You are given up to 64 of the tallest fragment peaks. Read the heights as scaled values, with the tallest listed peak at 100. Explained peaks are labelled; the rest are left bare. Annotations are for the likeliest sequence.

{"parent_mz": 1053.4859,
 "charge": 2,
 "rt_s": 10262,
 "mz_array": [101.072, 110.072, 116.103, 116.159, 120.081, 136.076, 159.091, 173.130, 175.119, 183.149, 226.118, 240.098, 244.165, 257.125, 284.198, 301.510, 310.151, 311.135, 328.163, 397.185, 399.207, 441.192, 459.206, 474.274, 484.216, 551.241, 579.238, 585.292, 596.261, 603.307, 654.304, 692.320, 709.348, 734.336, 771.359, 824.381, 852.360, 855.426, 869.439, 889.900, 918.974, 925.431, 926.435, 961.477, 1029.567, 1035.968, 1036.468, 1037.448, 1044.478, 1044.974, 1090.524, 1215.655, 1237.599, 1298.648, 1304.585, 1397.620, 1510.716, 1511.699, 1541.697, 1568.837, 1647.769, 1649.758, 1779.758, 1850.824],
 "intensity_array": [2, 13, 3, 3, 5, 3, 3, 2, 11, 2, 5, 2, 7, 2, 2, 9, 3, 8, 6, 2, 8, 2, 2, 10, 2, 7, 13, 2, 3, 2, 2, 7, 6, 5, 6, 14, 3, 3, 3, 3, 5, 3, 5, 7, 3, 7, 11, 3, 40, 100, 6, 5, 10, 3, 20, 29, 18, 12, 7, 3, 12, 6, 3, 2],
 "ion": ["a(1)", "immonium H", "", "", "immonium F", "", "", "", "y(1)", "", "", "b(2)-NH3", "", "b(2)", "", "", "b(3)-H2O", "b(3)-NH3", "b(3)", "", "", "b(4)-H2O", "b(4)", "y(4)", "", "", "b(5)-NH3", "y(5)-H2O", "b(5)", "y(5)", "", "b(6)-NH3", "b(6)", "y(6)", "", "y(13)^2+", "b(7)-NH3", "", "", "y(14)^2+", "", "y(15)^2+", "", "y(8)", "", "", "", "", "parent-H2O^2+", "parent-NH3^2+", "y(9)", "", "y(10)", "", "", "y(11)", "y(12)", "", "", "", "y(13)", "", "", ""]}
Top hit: QQAMHLC[+57.0215]FENLMEGIER (0.99)
Mods: carbamidomethylation on C7; Molecular formula: C88H140N26O28S3; Monoisotopic mass: 2104.9493 Da; Mass error: +3.8 ppm; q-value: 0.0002; Stretches of unproven order: N10-L11, G14-E16

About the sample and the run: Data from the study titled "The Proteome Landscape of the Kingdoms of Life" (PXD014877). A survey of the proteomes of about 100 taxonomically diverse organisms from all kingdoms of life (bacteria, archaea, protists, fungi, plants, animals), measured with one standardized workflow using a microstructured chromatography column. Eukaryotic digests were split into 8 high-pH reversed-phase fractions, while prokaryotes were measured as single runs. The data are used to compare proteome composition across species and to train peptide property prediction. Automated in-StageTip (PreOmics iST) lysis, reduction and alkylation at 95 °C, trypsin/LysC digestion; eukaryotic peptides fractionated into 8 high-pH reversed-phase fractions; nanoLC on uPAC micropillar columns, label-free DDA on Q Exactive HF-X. Sample details: organism: Gallus gallus; fraction: high-pH fraction 7. For digestion, trypsin was used. Acquired with HCD fragmentation.